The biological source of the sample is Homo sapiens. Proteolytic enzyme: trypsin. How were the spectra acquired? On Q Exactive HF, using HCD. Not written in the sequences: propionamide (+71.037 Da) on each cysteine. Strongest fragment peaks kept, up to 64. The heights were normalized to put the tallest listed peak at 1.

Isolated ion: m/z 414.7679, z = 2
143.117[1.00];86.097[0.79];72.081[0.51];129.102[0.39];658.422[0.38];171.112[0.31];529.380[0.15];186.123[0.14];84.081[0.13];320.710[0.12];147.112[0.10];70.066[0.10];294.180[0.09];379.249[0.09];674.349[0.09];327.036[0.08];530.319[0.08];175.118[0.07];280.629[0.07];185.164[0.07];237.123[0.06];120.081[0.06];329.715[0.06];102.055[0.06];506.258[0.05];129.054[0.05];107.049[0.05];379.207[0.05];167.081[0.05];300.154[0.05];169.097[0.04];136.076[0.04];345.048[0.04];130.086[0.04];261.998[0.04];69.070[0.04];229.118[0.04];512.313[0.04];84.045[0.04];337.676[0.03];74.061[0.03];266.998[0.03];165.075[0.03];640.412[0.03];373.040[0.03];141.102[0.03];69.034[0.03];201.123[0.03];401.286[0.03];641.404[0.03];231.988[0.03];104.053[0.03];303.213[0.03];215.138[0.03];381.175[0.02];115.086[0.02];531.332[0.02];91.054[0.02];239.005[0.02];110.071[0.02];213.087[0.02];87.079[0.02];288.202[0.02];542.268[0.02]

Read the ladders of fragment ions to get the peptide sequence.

Precursor record: m/z 414.7679 | charge 2+ | neutral mass 827.521 Da.

The y series is read from the C-terminus and starts from water plus a proton (19.018):
y1 147.112: +128.094 = K
y2 303.213: +156.101 = R
y4 529.380: +226.167 = maybe L/I + L/I
y5 658.422: +129.042 = E
Last y ion to MH+: 170.11 = possibly A + V, or G + L/I (order not shown)

Starting from a proton (1.007), the b series reads from the N-terminus:
b2 171.112: +170.105 = possibly A + V, or G + L/I (order not shown)
b3 300.154: +129.042 = E

These singly charged ions give only part of the sequence: <170.105>E<226.167>RK.

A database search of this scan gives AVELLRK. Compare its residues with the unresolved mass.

AV weighs 170.106, for the gap of 170.105.
LL weighs 226.168, for the gap of 226.167.
The whole peptide comes to 827.523 Da, against 827.521 measured.

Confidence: very strong, 98%
Interpreted peaks:
147.11 y1
303.21 y2
529.38 y4
658.42 y5
329.72 y5^2
379.25 y6^2
171.11 b2
300.15 b3
129.10 y1-H2O
130.09 y1-NH3
640.41 y5-H2O
320.71 y5-H2O^2
143.12 a2
201.12 internal VE-CO
229.12 internal VE
72.08 immonium V
84.05 immonium E-H2O
84.08 immonium K-NH3
86.10 immonium L/I
102.06 immonium E